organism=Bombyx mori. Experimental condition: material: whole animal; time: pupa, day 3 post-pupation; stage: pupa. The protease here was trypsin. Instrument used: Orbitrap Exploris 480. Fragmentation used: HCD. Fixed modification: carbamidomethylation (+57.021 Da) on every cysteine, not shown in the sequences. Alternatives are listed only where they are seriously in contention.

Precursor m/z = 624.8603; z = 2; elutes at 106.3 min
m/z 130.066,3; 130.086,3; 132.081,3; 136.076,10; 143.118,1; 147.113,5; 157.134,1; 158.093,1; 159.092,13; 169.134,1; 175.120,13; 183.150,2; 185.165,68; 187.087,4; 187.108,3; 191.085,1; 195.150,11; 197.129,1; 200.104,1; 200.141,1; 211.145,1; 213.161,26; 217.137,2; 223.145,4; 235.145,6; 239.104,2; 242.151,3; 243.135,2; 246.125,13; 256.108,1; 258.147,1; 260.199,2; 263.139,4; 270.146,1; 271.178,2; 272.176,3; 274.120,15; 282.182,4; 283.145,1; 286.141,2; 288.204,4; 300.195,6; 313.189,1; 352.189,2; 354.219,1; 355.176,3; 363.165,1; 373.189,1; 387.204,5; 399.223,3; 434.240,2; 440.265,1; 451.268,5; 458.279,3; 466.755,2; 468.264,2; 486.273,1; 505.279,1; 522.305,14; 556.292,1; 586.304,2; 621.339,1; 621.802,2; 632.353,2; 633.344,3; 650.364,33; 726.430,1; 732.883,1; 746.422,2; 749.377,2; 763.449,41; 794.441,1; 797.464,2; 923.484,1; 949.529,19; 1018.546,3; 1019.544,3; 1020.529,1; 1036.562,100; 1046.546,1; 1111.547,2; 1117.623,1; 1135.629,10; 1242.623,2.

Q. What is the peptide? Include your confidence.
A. {"IVSWLQAYIR": "99%"}

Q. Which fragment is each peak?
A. imm(Y) at 136.08, y1-NH3 at 158.09, imm(W) at 159.09, y1 at 175.12, a2 at 185.17, internal-VS at 187.11, b2-H2O at 195.15, internal-QA at 200.10, b2 at 213.16, internal-LQ at 242.15, internal-SW-CO at 246.13, internal-SW-H2O at 256.11, y2-NH3 at 271.18, internal-SW at 274.12, b3-H2O at 282.18, y2 at 288.20, b3 at 300.20, internal-LQA at 313.19, internal-VSW-H2O at 355.18, internal-QAY at 363.17, internal-VSW at 373.19, internal-SWL at 387.20, y3-NH3 at 434.24, y3 at 451.27, a4 at 458.28, y7-NH3²⁺ at 466.76, b4-H2O at 468.26, b4 at 486.27, y4-NH3 at 505.28, y4 at 522.31, y5-NH3 at 633.34, y5 at 650.36, y6-NH3 at 746.42, y6 at 763.45, y7 at 949.53, y8-H2O at 1018.55, y8-NH3 at 1019.54, y8 at 1036.56, y9-H2O at 1117.62, y9 at 1135.63

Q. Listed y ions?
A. y1, y2, y3, y4, y5, y6, y7, y8 and y9.

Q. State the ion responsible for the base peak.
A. m/z 1036.562 is assigned as y8, that is, the last 8 residues (SWLQAYIR), charge 1+.

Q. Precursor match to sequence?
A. Theoretical m/z 624.8586; mass error +2.7 ppm.